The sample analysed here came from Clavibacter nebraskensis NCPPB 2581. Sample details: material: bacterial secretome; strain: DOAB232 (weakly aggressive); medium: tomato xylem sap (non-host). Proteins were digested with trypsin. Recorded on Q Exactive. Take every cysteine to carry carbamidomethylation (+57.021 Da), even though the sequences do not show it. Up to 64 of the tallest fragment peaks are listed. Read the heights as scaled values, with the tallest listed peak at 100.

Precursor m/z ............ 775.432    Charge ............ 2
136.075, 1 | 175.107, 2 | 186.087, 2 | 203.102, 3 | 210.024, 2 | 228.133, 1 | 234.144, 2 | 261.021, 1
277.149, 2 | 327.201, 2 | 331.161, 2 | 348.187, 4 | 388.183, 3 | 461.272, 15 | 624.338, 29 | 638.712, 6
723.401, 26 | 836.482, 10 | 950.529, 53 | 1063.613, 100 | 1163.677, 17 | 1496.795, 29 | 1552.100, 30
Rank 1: TTGQVLNIVYLNSK [0.99]
Mods: none; Elemental formula: C69H116N18O22; Matched intensity: 75%; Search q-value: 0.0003; Stretches of unproven order: G3-Q4, S13-K14
Ions assigned: 234.144 = y2 | 348.187 = y3 | 461.272 = y4 | 624.338 = y5 | 723.401 = y6 | 836.482 = y7 | 950.529 = y8 | 1063.613 = y9 | 203.102 = b2 | 388.183 = b4 | 331.161 = y3-NH3 | 175.107 = a2 | 186.087 = internal GQ | 228.133 = internal QV | 327.201 = internal VLN | 136.075 = immonium Y